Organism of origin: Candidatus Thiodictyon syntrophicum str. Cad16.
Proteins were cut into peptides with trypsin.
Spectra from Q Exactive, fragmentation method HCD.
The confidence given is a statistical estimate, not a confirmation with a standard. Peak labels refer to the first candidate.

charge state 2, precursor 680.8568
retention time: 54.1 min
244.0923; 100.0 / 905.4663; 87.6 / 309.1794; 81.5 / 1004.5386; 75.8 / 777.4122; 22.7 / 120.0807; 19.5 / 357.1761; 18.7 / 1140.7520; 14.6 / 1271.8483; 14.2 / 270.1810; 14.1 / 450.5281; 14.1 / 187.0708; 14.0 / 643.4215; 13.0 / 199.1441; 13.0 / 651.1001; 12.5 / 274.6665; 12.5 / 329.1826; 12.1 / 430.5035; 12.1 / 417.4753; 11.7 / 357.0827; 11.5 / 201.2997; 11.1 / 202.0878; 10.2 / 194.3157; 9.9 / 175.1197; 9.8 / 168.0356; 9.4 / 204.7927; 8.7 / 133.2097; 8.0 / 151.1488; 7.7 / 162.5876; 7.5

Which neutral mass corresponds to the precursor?
Neutral mass = 2 × (m/z − 1.00728) = 1359.699 Da.

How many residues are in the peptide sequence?
Its length is 13 residues.

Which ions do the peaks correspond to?
y1	175.1197
y7	777.4122
y8	905.4663
y9	1004.5386
b2	187.0708
b3	244.0923
b4	357.1761
a4	329.1826
internal-GLV	270.1810

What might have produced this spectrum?
1. DAGLVQTTSEALR (very strong)

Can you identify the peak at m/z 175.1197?
The annotation at m/z 175.1197 is y1, which stands for the last residue (R), charge 1+.

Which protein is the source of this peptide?
Tyrosine--tRNA ligase (tyrS, A0A2K8U557), residues 348 to 360.

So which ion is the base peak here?
The ion b3 accounts for m/z 244.0923: the first 3 residues (DAG), charge 1+.